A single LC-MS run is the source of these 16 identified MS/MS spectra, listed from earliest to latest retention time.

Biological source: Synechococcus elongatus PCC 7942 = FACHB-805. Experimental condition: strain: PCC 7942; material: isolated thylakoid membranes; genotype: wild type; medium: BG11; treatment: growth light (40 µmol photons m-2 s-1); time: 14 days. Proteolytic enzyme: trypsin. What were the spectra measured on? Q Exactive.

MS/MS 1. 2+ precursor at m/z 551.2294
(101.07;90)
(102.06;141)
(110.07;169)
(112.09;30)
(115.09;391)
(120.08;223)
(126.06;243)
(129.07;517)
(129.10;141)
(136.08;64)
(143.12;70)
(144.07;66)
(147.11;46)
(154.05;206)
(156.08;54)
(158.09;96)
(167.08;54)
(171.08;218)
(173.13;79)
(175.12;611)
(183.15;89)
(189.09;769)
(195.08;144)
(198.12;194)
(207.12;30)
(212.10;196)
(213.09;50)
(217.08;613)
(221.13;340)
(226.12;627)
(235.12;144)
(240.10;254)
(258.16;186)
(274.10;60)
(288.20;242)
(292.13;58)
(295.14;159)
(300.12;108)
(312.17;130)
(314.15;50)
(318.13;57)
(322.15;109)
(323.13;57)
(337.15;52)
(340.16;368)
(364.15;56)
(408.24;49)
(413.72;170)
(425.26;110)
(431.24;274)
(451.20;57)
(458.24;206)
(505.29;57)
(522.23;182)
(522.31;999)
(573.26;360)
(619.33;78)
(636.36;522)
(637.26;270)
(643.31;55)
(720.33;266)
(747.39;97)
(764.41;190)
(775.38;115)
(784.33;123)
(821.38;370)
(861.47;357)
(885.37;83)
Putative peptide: SETFDAEM(ox)R
Confidence in the match: confident, 99%
Chemical formula: C44H68N12O19S | Precursor mass error: -0.2 ppm | Explained intensity: 36% | Cleavages seen: 7 of 8
Ions assigned:
mz,ion
175.12,y1
322.15,y2
451.20,y3
522.23,y4
637.26,y5
784.33,y6
885.37,y7
217.08,b2
318.13,b3
158.09,y1-NH3
258.16,y2-CH4SO
458.24,y4-CH4SO
573.26,y5-CH4SO
720.33,y6-CH4SO
821.38,y7-CH4SO
300.12,b3-H2O
189.09,a2
364.15,internal-TFD
102.06,imm E
112.09,imm R-NH3
120.08,imm F

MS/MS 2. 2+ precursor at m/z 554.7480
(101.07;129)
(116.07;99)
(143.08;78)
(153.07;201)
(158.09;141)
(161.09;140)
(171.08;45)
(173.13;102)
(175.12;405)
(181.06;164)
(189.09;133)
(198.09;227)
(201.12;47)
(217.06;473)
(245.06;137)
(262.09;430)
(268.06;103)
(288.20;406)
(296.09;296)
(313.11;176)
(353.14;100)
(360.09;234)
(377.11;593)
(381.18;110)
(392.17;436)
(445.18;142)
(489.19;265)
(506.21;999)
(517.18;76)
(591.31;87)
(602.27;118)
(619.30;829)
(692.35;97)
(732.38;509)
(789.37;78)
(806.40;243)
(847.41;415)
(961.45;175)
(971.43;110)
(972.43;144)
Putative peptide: M(ox)NDLINGC(cam)R
Confidence in the match: confident, 99%
Chemical formula: C42H73N15O16S2 | Precursor mass error: +1.2 ppm | Explained intensity: 63% | Cleavages seen: 7 of 8
Ions assigned:
mz,ion
175.12,y1
392.17,y3
506.21,y4
619.30,y5
732.38,y6
847.41,y7
961.45,y8
262.09,b2
377.11,b3
158.09,y1-NH3
489.19,y4-NH3
602.27,y5-NH3
198.09,b2-CH4SO
245.06,b2-NH3
313.11,b3-CH4SO
360.09,b3-NH3

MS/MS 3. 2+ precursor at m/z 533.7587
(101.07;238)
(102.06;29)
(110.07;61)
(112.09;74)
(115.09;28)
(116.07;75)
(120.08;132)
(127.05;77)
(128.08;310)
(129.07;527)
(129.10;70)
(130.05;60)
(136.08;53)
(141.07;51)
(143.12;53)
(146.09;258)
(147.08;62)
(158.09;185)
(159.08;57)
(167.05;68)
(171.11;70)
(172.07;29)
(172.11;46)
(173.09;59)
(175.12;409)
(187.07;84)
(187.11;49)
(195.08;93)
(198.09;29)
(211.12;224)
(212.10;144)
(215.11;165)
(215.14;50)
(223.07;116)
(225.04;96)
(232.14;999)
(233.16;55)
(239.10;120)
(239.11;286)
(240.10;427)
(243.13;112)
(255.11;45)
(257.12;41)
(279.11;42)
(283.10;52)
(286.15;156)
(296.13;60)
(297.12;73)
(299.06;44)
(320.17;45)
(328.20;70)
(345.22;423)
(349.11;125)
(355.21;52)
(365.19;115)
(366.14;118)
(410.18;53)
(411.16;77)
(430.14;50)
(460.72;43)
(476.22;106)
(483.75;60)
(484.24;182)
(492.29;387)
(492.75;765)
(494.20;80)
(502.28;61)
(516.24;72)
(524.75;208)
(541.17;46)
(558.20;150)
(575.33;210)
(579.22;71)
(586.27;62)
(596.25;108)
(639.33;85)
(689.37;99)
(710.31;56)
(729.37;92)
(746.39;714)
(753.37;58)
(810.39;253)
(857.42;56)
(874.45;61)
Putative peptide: QQGNM(ox)FLGR
Confidence in the match: confident, 99%
Chemical formula: C44H71N15O14S | Precursor mass error: +0.3 ppm | Explained intensity: 53% | Cleavages seen: 7 of 8
Ions assigned:
mz,ion
175.12,y1
232.14,y2
345.22,y3
492.29,y4
639.33,y5
320.17,y5^2
753.37,y6
810.39,y7
257.12,b2
158.09,y1-NH3
215.11,y2-NH3
328.20,y3-NH3
575.33,y5-CH4SO
689.37,y6-CH4SO
746.39,y7-CH4SO
874.45,y8-CH4SO
239.11,b2-H2O
240.10,b2-NH3
296.13,b3-H2O
297.12,b3-NH3
410.18,b4-H2O
411.16,b4-NH3
558.20,b5-NH3
101.07,a1
286.15,a3
524.75,parent-H2O^2
143.12,internal-LG-CO
171.11,internal-LG
172.07,internal-GN
112.09,imm R-NH3
120.08,imm F

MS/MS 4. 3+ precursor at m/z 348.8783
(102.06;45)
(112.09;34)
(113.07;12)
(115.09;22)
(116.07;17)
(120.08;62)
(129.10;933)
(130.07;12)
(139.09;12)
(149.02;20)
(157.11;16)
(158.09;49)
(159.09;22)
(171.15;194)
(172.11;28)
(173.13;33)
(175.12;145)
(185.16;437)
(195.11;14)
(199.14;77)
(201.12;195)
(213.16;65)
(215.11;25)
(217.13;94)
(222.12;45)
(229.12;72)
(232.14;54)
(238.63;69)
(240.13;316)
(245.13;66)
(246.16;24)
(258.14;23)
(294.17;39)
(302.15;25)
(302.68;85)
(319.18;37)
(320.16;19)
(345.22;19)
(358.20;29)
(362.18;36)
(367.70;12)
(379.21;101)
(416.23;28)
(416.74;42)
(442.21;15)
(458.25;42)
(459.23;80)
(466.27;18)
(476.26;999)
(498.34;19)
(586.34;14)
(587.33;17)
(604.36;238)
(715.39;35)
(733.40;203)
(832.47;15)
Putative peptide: LVVEKPFGR
Confidence in the match: confident, 99%
Chemical formula: C49H81N13O12 | Precursor mass error: +0.3 ppm | Explained intensity: 75% | Cleavages seen: 8 of 8
Ions assigned:
mz,ion
175.12,y1
232.14,y2
379.21,y3
476.26,y4
238.63,y4^2
604.36,y5
302.68,y5^2
733.40,y6
832.47,y7
416.74,y7^2
466.27,y8^2
213.16,b2
157.11,y1-H2O
158.09,y1-NH3
215.11,y2-NH3
362.18,y3-NH3
458.25,y4-H2O
459.23,y4-NH3
587.33,y5-NH3
294.17,y5-NH3^2
715.39,y6-H2O
358.20,y6-H2O^2
185.16,a2
171.15,internal-VV-CO
199.14,internal-VV
201.12,internal-VE-CO
217.13,internal-PF-CO
229.12,internal-VE
240.13,internal-EK-H2O
245.13,internal-PF
258.14,internal-EK
302.15,internal-PFG
102.06,imm E
112.09,imm R-NH3
120.08,imm F

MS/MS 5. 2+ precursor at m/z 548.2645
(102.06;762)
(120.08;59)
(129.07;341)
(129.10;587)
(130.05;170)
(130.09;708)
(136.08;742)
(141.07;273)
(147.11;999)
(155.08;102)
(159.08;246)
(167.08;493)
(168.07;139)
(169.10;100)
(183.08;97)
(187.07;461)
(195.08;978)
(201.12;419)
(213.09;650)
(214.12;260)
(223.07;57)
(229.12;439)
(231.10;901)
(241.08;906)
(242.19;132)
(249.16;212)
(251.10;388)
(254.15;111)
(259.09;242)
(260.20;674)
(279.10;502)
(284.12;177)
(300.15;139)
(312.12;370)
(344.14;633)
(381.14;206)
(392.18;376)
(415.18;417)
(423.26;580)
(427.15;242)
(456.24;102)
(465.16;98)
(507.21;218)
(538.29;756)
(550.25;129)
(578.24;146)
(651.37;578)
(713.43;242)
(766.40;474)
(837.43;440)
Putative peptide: EEADIDYLK
Confidence in the match: confident, 99%
Chemical formula: C48H74N10O19 | Precursor mass error: +1.2 ppm | Explained intensity: 74% | Cleavages seen: 7 of 8
Ions assigned:
mz,ion
147.11,y1
260.20,y2
423.26,y3
538.29,y4
651.37,y5
766.40,y6
837.43,y7
259.09,b2
129.10,y1-H2O
130.09,y1-NH3
242.19,y2-H2O
241.08,b2-H2O
312.12,b3-H2O
427.15,b4-H2O
102.06,a1
231.10,a2
159.08,internal-AD-CO
187.07,internal-AD
201.12,internal-DI-CO
229.12,internal-DI
251.10,internal-DY-CO
279.10,internal-DY
300.15,internal-ADI
344.14,internal-DID
392.18,internal-IDY
415.18,internal-ADID
507.21,internal-DIDY
136.08,imm Y

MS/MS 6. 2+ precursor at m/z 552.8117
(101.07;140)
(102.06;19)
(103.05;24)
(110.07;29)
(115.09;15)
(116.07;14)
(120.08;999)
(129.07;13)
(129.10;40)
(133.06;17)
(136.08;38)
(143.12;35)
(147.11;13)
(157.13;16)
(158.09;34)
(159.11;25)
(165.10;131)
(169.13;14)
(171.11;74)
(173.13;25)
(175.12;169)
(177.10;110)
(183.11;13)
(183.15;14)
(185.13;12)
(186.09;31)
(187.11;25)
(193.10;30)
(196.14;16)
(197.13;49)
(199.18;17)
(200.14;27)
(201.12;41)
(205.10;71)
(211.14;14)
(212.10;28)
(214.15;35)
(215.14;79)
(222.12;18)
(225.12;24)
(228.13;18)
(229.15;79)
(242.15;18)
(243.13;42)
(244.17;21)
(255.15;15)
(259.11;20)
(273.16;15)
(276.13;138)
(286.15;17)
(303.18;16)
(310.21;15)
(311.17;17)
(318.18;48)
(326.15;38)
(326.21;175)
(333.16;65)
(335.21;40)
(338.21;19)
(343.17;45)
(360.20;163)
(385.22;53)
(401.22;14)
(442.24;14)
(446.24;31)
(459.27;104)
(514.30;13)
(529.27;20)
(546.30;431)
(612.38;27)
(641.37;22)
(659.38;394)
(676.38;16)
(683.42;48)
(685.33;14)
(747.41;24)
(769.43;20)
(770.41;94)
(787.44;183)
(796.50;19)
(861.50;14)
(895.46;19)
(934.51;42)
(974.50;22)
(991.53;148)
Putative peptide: LGFQLSVGQR
Confidence in the match: confident, 99%
Chemical formula: C49H81N15O14 | Precursor mass error: +0.1 ppm | Explained intensity: 73% | Cleavages seen: 9 of 9
Ions assigned:
mz,ion
175.12,y1
303.18,y2
360.20,y3
459.27,y4
546.30,y5
659.38,y6
787.44,y7
934.51,y8
991.53,y9
171.11,b2
318.18,b3
446.24,b4
158.09,y1-NH3
286.15,y2-NH3
343.17,y3-NH3
442.24,y4-NH3
529.27,y5-NH3
641.37,y6-H2O
769.43,y7-H2O
770.41,y7-NH3
385.22,y7-H2O^2
974.50,y9-NH3
143.12,a2
159.11,internal-SV-CO
173.13,internal-LS-CO
177.10,internal-GF-CO
183.11,internal-LS-H2O
186.09,internal-GQ
187.11,internal-SV
201.12,internal-LS
205.10,internal-GF
214.15,internal-QL-CO
242.15,internal-QL
276.13,internal-FQ
333.16,internal-GFQ
101.07,imm Q
120.08,imm F

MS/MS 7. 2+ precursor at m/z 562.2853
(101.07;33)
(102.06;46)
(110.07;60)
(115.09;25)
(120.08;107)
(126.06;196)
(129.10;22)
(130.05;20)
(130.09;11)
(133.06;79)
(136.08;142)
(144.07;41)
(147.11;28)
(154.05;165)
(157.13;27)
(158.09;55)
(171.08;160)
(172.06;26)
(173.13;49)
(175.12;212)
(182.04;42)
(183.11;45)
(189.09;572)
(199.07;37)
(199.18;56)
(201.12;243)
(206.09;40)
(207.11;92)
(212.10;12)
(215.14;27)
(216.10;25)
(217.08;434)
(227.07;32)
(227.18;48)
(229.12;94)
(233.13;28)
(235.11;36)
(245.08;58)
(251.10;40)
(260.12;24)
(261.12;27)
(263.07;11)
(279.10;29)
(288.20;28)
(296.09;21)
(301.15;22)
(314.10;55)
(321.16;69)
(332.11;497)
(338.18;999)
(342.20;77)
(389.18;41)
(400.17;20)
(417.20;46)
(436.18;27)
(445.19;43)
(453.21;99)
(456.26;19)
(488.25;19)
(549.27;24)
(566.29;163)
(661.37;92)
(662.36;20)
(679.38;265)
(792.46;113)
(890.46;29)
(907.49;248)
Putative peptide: SEDILLDYR
Confidence in the match: confident, 99%
Chemical formula: C49H78N12O18 | Precursor mass error: +0.3 ppm | Explained intensity: 75% | Cleavages seen: 7 of 8
Ions assigned:
mz,ion
175.12,y1
338.18,y2
453.21,y3
566.29,y4
679.38,y5
792.46,y6
907.49,y7
217.08,b2
332.11,b3
445.19,b4
158.09,y1-NH3
321.16,y2-NH3
436.18,y3-NH3
549.27,y4-NH3
661.37,y5-H2O
890.46,y7-NH3
199.07,b2-H2O
314.10,b3-H2O
189.09,a2
417.20,a4
199.18,internal-IL-CO
201.12,internal-DI-CO
227.07,internal-ED-H2O
227.18,internal-IL
229.12,internal-DI
245.08,internal-ED
251.10,internal-DY-CO
279.10,internal-DY
342.20,internal-DIL
102.06,imm E
136.08,imm Y

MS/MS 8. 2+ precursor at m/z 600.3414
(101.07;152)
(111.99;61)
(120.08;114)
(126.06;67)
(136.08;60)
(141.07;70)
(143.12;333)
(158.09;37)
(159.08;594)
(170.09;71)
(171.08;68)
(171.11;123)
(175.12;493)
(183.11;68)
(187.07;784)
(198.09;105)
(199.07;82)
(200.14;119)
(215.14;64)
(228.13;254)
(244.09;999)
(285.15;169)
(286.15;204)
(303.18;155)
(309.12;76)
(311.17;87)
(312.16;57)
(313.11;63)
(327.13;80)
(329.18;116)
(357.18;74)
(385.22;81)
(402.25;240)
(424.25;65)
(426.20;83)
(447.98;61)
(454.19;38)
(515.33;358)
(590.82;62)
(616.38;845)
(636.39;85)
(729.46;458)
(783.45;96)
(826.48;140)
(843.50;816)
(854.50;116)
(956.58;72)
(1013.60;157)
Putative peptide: DAGLNLTLVQR
Confidence in the match: confident, 99%
Chemical formula: C51H90N16O17 | Precursor mass error: +1.1 ppm | Explained intensity: 82% | Cleavages seen: 9 of 10
Ions assigned:
mz,ion
175.12,y1
303.18,y2
402.25,y3
515.33,y4
616.38,y5
729.46,y6
843.50,y7
956.58,y8
1013.60,y9
187.07,b2
244.09,b3
357.18,b4
158.09,y1-NH3
286.15,y2-NH3
385.22,y3-NH3
826.48,y7-NH3
454.19,b5-NH3
159.08,a2
329.18,a4
143.12,internal-GL-CO
171.11,internal-GL
200.14,internal-LN-CO
215.14,internal-LT
228.13,internal-LN
285.15,internal-GLN
101.07,imm Q

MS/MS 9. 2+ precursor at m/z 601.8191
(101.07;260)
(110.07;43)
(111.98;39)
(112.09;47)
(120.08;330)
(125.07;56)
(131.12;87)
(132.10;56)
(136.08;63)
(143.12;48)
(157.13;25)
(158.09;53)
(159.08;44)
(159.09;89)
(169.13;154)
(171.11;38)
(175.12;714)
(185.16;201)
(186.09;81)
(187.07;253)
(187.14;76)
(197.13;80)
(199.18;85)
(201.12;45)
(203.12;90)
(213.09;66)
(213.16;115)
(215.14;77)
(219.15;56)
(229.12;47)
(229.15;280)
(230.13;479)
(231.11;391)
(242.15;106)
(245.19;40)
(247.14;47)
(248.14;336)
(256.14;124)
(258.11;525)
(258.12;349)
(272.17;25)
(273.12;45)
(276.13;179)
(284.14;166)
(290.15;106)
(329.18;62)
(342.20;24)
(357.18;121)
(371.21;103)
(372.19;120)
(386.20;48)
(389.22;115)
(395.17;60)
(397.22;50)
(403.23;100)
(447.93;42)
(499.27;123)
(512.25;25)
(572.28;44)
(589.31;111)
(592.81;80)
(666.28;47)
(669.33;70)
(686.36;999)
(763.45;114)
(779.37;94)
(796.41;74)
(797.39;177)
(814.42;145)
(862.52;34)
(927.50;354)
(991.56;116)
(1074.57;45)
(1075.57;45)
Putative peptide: QFLQPWLDR
Confidence in the match: confident, 99%
Chemical formula: C57H83N15O14 | Precursor mass error: -0.6 ppm | Explained intensity: 57% | Cleavages seen: 8 of 8
Ions assigned:
mz,ion
175.12,y1
290.15,y2
403.23,y3
589.31,y4
686.36,y5
814.42,y6
927.50,y7
1074.57,y8
276.13,b2
389.22,b3
158.09,y1-NH3
273.12,y2-NH3
386.20,y3-NH3
572.28,y4-NH3
669.33,y5-NH3
796.41,y6-H2O
797.39,y6-NH3
258.12,b2-H2O
371.21,b3-H2O
372.19,b3-NH3
499.27,b4-H2O
101.07,a1
248.14,a2
592.81,parent-H2O^2
201.12,internal-LD-CO
229.12,internal-LD
242.15,internal-LQ
256.14,internal-PW-CO
284.14,internal-PW
397.22,internal-PWL
512.25,internal-PWLD
112.09,imm R-NH3
120.08,imm F
159.09,imm W
1075.57,y8+i

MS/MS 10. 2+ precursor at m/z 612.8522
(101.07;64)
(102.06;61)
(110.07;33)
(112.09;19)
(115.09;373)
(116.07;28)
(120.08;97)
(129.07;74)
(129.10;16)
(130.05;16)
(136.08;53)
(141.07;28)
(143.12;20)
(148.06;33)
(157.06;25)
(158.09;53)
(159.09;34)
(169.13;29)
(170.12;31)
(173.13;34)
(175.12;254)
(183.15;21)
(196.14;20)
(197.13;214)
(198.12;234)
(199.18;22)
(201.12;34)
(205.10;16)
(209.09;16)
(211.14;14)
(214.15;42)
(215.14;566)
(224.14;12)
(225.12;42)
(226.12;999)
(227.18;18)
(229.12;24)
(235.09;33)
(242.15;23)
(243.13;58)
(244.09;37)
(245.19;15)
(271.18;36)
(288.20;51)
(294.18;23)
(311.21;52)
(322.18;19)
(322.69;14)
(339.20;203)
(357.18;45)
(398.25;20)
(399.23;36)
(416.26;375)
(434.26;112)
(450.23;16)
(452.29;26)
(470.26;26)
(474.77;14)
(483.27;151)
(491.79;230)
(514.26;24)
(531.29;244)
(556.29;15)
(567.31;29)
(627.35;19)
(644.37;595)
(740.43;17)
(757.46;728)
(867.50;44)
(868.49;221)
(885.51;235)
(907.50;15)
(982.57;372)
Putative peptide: ELPQILDQLR
Confidence in the match: confident, 99%
Chemical formula: C54H93N15O17 | Precursor mass error: +2.0 ppm | Explained intensity: 83% | Cleavages seen: 8 of 9
Ions assigned:
mz,ion
175.12,y1
288.20,y2
416.26,y3
531.29,y4
644.37,y5
322.69,y5^2
757.46,y6
885.51,y7
982.57,y8
491.79,y8^2
243.13,b2
158.09,y1-NH3
271.18,y2-NH3
398.25,y3-H2O
399.23,y3-NH3
514.26,y4-NH3
627.35,y5-NH3
740.43,y6-NH3
867.50,y7-H2O
868.49,y7-NH3
434.26,y7-H2O^2
483.27,y8-NH3^2
225.12,b2-H2O
322.18,b3-H2O
450.23,b4-H2O
102.06,a1
215.14,a2
183.15,internal-LP-CO
198.12,internal-PQ-CO
199.18,internal-IL-CO
201.12,internal-LD-CO
211.14,internal-LP
214.15,internal-QI-CO
226.12,internal-PQ
227.18,internal-IL
229.12,internal-LD
242.15,internal-QI
244.09,internal-DQ
339.20,internal-LPQ
357.18,internal-LDQ
452.29,internal-LPQI
470.26,internal-QILD
567.31,internal-PQILD
101.07,imm Q
112.09,imm R-NH3

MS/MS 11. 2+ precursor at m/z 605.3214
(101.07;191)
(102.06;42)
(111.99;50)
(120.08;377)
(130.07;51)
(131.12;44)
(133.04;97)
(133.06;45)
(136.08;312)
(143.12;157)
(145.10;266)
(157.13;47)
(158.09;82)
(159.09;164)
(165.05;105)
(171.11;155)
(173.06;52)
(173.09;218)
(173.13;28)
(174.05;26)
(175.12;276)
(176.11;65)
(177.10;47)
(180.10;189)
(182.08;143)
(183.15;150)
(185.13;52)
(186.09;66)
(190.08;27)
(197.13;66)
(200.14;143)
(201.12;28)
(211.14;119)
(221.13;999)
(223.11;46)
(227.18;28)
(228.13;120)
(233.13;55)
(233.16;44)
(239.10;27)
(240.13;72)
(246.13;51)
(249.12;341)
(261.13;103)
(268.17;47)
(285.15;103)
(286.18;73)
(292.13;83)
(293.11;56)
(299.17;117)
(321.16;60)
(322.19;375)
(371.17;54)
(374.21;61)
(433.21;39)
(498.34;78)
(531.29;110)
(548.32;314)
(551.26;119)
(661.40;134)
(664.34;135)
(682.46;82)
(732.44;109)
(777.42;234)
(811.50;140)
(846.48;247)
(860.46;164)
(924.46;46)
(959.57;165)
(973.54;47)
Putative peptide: TALM(ox)LLNDFR
Confidence in the match: confident, 99%
Chemical formula: C53H88N14O16S | Precursor mass error: +4.9 ppm | Explained intensity: 29% | Cleavages seen: 7 of 9
Ions assigned:
mz,ion
175.12,y1
322.19,y2
551.26,y4
664.34,y5
777.42,y6
924.46,y7
173.09,b2
286.18,b3
433.21,b4
158.09,y1-NH3
860.46,y7-CH4SO
973.54,y8-CH4SO
268.17,b3-H2O
145.10,a2
374.21,internal-LM(ox)L
120.08,imm F
Looks chimeric with: TFINALPIYR/2 at m/z 604.35, with b2 249.12, y4 548.32, y5 661.40, y6 732.44, y7 846.48, y8 959.57

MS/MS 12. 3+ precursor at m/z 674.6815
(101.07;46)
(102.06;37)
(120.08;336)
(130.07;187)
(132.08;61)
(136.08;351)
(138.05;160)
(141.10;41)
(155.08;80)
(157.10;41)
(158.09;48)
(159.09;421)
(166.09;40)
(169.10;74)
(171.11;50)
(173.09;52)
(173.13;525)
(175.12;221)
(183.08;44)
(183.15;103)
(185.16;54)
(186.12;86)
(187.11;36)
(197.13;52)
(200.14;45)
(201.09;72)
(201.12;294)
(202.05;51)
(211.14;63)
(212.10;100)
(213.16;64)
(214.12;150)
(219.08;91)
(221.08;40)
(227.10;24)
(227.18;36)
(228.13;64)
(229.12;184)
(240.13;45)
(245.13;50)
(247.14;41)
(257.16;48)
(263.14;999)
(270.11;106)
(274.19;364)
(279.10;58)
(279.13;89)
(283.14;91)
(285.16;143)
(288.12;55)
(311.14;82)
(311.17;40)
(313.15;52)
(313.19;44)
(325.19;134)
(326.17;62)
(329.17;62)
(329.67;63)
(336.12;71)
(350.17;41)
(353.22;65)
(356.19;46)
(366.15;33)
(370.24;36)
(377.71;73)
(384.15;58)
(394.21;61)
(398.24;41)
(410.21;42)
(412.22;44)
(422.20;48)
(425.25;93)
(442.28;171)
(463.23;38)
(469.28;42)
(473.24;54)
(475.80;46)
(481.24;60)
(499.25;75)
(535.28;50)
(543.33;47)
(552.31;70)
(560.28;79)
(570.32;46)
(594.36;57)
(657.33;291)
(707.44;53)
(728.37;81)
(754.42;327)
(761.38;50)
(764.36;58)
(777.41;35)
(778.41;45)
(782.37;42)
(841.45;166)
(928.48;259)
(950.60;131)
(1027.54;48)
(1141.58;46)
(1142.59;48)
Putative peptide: SLGDYFVVNVSSPNTPGLR
Confidence in the match: confident, 99%
Chemical formula: C90H140N24O29 | Precursor mass error: +0.4 ppm | Explained intensity: 33% | Cleavages seen: 10 of 18
Ions assigned:
mz,ion
175.12,y1
442.28,y4
543.33,y5
754.42,y7
377.71,y7^2
841.45,y8
928.48,y9
1027.54,y10
1141.58,y11
201.12,b2
782.37,b7
158.09,y1-NH3
425.25,y4-NH3
412.22,y8-H2O^2
240.13,b3-H2O
764.36,b7-H2O
173.13,a2
313.15,internal-PNT
313.19,internal-VVN
336.12,internal-GDY
410.21,internal-YFV
120.08,imm F
136.08,imm Y
1142.59,y11+i

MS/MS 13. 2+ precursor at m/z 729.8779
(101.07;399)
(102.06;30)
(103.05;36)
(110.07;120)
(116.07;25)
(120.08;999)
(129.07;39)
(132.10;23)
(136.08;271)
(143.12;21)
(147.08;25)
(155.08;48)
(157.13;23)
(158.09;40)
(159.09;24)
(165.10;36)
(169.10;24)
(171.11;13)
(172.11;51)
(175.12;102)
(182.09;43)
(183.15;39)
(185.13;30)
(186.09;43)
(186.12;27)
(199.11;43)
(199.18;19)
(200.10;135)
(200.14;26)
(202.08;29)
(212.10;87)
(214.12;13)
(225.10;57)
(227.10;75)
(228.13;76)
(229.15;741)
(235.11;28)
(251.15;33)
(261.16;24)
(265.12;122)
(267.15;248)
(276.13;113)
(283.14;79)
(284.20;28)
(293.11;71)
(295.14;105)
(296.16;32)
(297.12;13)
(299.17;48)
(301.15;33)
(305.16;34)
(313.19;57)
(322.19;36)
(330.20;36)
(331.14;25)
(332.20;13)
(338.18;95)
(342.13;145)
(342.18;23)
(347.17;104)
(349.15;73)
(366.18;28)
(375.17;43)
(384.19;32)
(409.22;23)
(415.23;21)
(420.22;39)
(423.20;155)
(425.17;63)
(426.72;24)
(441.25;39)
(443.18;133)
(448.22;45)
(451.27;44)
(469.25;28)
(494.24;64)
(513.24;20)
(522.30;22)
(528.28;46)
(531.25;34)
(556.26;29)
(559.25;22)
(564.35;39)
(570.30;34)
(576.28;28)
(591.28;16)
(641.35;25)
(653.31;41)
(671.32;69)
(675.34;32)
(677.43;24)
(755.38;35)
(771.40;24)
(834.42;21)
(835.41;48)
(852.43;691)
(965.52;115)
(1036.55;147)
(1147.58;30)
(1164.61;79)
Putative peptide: FFQALPNATFFR
Confidence in the match: confident, 99%
Chemical formula: C72H99N17O16 | Precursor mass error: -3.0 ppm | Explained intensity: 47% | Cleavages seen: 9 of 11
Ions assigned:
mz,ion
175.12,y1
322.19,y2
469.25,y3
570.30,y4
755.38,y6
852.43,y7
426.72,y7^2
965.52,y8
1036.55,y9
1164.61,y10
295.14,b2
423.20,b3
494.24,b4
158.09,y1-NH3
305.16,y2-NH3
834.42,y7-H2O
835.41,y7-NH3
1147.58,y10-NH3
267.15,a2
283.14,internal-PNA
313.19,internal-QAL
347.17,internal-FQA
384.19,internal-PNAT
531.25,internal-PNATF
101.07,imm Q
120.08,imm F

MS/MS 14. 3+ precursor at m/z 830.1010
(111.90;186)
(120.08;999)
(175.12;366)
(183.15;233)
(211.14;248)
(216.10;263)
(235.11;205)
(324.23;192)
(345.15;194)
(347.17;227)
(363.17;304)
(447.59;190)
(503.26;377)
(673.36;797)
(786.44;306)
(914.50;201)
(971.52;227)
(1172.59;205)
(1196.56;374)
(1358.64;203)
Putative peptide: FSVPILC(cam)TVIGEGGSGGALGIGVGDR
Confidence in the match: probable, 90%
Chemical formula: C108H178N30O35S | Precursor mass error: +0.8 ppm | Explained intensity: 76% | Cleavages seen: 10 of 25
Ions assigned:
mz,ion
175.12,y1
347.17,y3
503.26,y5
673.36,y7
786.44,y8
914.50,y10
971.52,y11
1172.59,y14
1358.64,y16
235.11,b2
183.15,internal-PI-CO
211.14,internal-PI
324.23,internal-PIL
120.08,imm F

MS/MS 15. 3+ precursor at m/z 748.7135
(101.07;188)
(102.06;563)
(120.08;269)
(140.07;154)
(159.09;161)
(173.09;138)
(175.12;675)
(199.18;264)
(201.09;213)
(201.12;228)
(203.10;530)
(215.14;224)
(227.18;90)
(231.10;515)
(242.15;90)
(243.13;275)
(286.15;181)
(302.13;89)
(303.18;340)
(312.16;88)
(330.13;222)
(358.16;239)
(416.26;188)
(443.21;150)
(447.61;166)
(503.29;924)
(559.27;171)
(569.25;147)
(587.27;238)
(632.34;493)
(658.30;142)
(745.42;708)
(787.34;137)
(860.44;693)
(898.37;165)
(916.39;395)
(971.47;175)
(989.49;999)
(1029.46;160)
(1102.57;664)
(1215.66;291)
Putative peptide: TEADGIAEELIIEDLESLQR
Confidence in the match: confident, 99%
Chemical formula: C95H158N24O38 | Precursor mass error: +0.8 ppm | Explained intensity: 93% | Cleavages seen: 16 of 19
Ions assigned:
mz,ion
175.12,y1
303.18,y2
416.26,y3
503.29,y4
632.34,y5
745.42,y6
860.44,y7
989.49,y8
1102.57,y9
1215.66,y10
231.10,b2
302.13,b3
587.27,b6
658.30,b7
787.34,b8
916.39,b9
1029.46,b10
286.15,y2-NH3
971.47,y8-H2O
569.25,b6-H2O
898.37,b9-H2O
203.10,a2
559.27,a6
173.09,internal-EA-CO
199.18,internal-LI-CO
201.09,internal-EA
201.12,internal-SL
215.14,internal-EL-CO
227.18,internal-LI
242.15,internal-LQ
243.13,internal-EL
330.13,internal-AEE
358.16,internal-IED
443.21,internal-IAEE
101.07,imm Q
102.06,imm E

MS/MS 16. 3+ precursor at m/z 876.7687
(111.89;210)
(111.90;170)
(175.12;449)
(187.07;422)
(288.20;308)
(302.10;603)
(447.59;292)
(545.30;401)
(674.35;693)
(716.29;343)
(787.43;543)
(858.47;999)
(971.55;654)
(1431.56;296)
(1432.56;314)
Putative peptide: DADLDVKEDEADDLLLAIEQELR
Confidence in the match: probable, 90%
Chemical formula: C111H182N28O45 | Precursor mass error: +1.1 ppm | Explained intensity: 90% | Cleavages seen: 10 of 22
Ions assigned:
mz,ion
175.12,y1
288.20,y2
545.30,y4
674.35,y5
787.43,y6
858.47,y7
971.55,y8
187.07,b2
302.10,b3
1431.56,b13
716.29,b13^2
1432.56,b13+i